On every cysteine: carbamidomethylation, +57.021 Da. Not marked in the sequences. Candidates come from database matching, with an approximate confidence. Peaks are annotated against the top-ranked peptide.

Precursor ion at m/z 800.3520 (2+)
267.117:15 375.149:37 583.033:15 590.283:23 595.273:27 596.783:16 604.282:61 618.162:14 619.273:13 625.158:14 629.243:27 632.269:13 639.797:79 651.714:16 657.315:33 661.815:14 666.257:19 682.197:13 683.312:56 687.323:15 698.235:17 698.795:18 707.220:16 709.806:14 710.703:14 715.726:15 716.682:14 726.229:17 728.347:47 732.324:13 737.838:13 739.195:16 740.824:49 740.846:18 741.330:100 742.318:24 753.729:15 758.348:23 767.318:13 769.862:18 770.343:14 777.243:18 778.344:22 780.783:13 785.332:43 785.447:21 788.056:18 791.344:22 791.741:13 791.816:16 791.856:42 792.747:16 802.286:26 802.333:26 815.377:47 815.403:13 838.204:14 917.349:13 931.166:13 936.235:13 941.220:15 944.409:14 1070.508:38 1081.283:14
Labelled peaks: {"y4-H2O": 375.15, "b13-H2O^2": 595.27, "b13^2": 604.28, "b14^2": 639.80, "b7": 657.32, "b15^2": 683.31, "y15-H2O^2": 698.80, "b8": 728.35, "b16-NH3^2": 732.32, "b16^2": 740.82, "y8-H2O": 767.32, "y8": 785.33, "p-H2O^2": 791.34, "p-NH3^2": 791.86, "b9": 815.38, "b12": 1070.51}
Proposed peptide: KGPASDTASPTGHASDT
Probability correct: 99%
Elemental formula: C64H102N20O28
Calculated monoisotopic mass: 1598.7172 Da
Backbone bonds with an ion: 8 of 16
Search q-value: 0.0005
Stretches of unproven order: K1-T7, P10-G12

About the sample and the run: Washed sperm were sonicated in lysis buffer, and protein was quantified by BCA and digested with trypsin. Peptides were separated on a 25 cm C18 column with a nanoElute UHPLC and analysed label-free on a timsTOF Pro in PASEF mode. Experimental condition: organism: Macaca fascicularis; material: sperm. Protein digestion was performed with trypsin. The instrument used was timsTOF Pro.